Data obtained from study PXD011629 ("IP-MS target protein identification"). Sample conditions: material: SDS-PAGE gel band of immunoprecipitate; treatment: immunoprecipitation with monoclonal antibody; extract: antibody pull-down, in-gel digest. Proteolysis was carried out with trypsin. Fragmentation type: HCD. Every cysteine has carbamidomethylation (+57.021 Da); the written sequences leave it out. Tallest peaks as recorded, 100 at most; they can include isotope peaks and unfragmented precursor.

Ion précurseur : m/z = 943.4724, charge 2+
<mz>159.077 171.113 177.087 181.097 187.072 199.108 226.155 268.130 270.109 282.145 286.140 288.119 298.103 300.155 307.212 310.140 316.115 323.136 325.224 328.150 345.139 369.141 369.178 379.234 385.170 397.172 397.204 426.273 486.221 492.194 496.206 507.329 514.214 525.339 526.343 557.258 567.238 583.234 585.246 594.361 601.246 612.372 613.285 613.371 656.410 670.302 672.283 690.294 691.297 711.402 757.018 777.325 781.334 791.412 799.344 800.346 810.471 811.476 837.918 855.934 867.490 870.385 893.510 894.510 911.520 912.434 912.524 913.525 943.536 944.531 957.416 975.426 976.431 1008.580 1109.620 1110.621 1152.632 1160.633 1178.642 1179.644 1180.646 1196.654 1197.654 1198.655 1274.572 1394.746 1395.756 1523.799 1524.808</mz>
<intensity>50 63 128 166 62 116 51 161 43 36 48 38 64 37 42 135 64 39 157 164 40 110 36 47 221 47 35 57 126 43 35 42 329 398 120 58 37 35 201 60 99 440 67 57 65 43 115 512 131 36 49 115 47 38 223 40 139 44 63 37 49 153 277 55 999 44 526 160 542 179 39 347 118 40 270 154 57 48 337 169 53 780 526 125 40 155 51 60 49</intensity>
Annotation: y(2) +AS at 177.087 | y(5) +EGE at 492.194 | y(7) +PT at 690.294 | y(8) +S at 777.325 | y(10) +PT at 975.426 | y(13) +PTT at 1274.572 | b(2) +KP at 226.155 | b(3) +V at 325.224 | b(4) +T at 426.273 | b(5) +V at 525.339 | b(6) +S at 612.372 | b(8) +PT at 810.471 | b(9) +T at 911.520 | b(10) +P at 1008.580 | b(11) +T at 1109.620 | b(12) +S at 1196.654 | b(14) +PT at 1394.746 | b(15) +E at 1523.799 | y(2)-H2O at 159.077 | y(3)-H2O at 288.119 | y(4)-H2O at 345.139 | y(7)-H2O at 672.283 | y(10)-H2O at 957.416 | b(3)-H2O at 307.212 | b(5)-H2O at 507.329 | b(6)-H2O at 594.361 | b(9)-H2O at 893.510 | b(12)-H2O at 1178.642 | int(PT-CO) at 171.113 | int(PT-H2O) at 181.097 | int(EG) at 187.072 | int(PT) at 199.108 | int(SPT-H2O) at 268.130 | int(PTT-H2O) at 282.145 | int(SPT) at 286.140 | int(EGE-H2O) at 298.103 | int(PTT) at 300.155 | int(PTE-H2O) at 310.140 | int(EGE) at 316.115 | int(PTE) at 328.150 | int(PTEG) at 385.170 | int(PTEGE) at 514.214 | int(PTSPTE) at 613.285 | b(5) M+1 at 526.343 | b(6) M+1 at 613.371 | y(7) M+1 at 691.297 | b(8) M+1 at 811.476 | b(9)-H2O M+1 at 894.510 | b(9) M+1 at 912.524 | b(9) M+2 at 913.525 | y(10) M+1 at 976.431 | b(11) M+1 at 1110.621 | b(12)-H2O M+1 at 1179.644 | b(12)-H2O M+2 at 1180.646 | b(12) M+1 at 1197.654 | b(12) M+2 at 1198.655 | b(14) M+1 at 1395.756 | b(15) M+1 at 1524.808
Assignment: KPVTVSPTTPTSPTEGEAS [high, 99%]
Mods: none
Calculated mass: 1884.9317 Da
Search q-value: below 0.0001
Source protein: Cytoplasmic dynein 1 light intermediate chain 1 (DYNC1LI1, Q9Y6G9)
Species: Homo sapiens
Measured neutral mass: 1884.930 Da
Order taken from the database: K1-P2, P7-T8, P13-T14, G16-E17, A18-S19